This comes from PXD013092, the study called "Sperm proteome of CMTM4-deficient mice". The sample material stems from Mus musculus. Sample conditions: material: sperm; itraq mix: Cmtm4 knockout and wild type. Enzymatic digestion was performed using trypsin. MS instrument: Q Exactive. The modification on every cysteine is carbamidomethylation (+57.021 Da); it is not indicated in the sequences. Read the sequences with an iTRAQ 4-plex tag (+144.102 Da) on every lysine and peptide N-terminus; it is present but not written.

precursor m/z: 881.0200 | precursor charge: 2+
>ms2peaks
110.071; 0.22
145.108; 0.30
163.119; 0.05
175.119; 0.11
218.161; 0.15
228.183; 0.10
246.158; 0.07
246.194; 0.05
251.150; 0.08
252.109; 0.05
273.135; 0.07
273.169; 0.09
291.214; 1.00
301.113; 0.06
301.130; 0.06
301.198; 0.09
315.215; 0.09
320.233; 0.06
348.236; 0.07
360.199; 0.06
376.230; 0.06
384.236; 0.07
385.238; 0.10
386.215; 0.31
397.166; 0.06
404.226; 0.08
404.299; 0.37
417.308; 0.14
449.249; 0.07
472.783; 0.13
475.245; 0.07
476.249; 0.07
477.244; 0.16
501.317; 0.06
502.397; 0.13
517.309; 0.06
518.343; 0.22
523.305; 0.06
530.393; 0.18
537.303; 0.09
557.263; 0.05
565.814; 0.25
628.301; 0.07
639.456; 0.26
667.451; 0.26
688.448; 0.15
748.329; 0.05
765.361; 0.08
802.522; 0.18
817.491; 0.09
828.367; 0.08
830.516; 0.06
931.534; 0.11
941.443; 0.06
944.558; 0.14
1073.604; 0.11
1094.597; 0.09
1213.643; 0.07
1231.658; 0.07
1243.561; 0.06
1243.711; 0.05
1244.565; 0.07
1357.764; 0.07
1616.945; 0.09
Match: KLHYNEGLNIK [very strong, 99%]
Modified residues: only the fixed ones; Calculated monoisotopic mass: 1760.0310 Da; Precursor error: -3.2 ppm; Bond coverage: 10 of 10; Order not fixed by the main ion series: none
Annotation:
mz,ion
291.21,y1+
404.30,y2+
145.11,cleaved tag
639.46,a3+
667.45,b3+
565.81,b7++
518.34,y3+
110.07,imm(H)
802.52,a4+
530.39,b2+
688.45,y5+
417.31,b1+
944.56,b5+
502.40,a2+
472.78,b5++
1073.60,b6+
931.53,y7+
537.30,b6++
1094.60,y8+
817.49,y6+
251.15,internal LH
273.14,internal HY-CO
1213.64,y9-H2O+
1231.66,y9+
301.13,internal HY
301.11,internal NEG
830.52,b4+
501.32,y3-NH3+
1243.71,b8+